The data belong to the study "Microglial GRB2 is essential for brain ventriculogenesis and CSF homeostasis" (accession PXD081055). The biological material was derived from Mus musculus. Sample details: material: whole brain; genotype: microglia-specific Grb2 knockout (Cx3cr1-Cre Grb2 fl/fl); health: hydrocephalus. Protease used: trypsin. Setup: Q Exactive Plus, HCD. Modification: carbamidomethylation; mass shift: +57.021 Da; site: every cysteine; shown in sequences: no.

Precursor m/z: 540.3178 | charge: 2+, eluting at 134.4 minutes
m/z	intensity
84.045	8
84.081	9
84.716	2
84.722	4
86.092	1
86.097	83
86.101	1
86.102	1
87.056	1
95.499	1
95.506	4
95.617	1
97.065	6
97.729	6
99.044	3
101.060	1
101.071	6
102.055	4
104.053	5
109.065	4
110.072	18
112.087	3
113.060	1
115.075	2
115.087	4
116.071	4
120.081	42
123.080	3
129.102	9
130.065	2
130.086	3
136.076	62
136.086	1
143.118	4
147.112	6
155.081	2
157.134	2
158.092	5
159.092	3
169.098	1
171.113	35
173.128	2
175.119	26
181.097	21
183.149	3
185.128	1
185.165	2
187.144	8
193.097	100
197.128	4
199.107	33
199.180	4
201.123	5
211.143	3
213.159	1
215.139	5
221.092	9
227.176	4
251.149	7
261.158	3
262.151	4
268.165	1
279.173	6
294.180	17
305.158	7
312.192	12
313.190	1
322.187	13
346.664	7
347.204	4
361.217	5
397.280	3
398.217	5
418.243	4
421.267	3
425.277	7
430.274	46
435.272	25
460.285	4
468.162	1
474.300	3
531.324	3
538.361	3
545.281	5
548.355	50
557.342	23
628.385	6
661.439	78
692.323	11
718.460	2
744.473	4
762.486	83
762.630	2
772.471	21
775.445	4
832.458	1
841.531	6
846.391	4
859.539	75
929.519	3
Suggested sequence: GYPTLLLFR
Estimated probability: 99%
Other contenders: -
Modified residues: none | Observed mass: 1078.621 Da
Assigned peaks: 175.119 y1, 322.187 y2, 435.272 y3, 548.355 y4, 661.439 y5, 762.486 y6, 859.539 y7, 430.274 y7++, 221.092 b2, 158.092 y1-NH3, 305.158 y2-NH3, 418.243 y3-NH3, 531.324 y4-NH3, 744.473 y6-H2O, 841.531 y7-H2O, 421.267 y7-H2O++, 193.097 a2, 171.113 PT-CO internal, 181.097 PT-H2O internal, 187.144 TL-CO internal, 197.128 TL-H2O internal, 199.107 PT internal, 199.180 LL-CO internal, 215.139 TL internal, 227.176 LL internal, 261.158 LF internal, 294.180 PTL-H2O internal, 312.192 PTL internal, 425.277 PTLL internal, 538.361 PTLLL internal, 86.097 imm L/I, 112.087 imm R-NH3, 120.081 imm F, 136.076 imm Y